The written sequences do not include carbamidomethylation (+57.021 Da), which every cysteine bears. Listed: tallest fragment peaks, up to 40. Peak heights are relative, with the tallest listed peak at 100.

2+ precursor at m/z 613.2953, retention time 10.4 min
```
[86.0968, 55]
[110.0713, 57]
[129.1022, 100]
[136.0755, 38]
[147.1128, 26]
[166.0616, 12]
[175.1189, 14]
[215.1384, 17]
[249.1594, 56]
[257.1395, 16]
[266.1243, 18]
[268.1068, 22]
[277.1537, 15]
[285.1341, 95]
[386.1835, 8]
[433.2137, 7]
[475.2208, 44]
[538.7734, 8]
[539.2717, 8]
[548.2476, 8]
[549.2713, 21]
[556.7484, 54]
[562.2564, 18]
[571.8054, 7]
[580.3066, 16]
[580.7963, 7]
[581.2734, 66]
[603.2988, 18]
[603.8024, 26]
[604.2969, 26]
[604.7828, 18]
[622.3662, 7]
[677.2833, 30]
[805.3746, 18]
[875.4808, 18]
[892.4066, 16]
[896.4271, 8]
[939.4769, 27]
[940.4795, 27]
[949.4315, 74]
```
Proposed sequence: LYGSKDESNGR
Reliability: near certain, 99%
Elemental formula: C50H80N16O20
Calculated mass: 1224.5735 Da
Intensity explained: 41%
Cleavages seen: 8 of 10
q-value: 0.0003
Precursor neutral mass: 1224.576 Da
Labelled peaks: {"immonium L/I": 86.0968, "immonium Y": 136.0755, "y1": 175.1189, "a2": 249.1594, "b2": 277.1537, "y4": 433.2137, "y9++": 475.2208, "y10++": 556.7484, "y5": 562.2564, "prec-NH3++": 604.7828, "y6": 677.2833, "y7": 805.3746, "y8": 892.4066, "y9": 949.4315}

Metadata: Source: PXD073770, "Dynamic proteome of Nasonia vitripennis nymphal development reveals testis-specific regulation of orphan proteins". Species: Nasonia vitripennis. The digestion used trypsin. The instrument in this experiment was Q Exactive HF.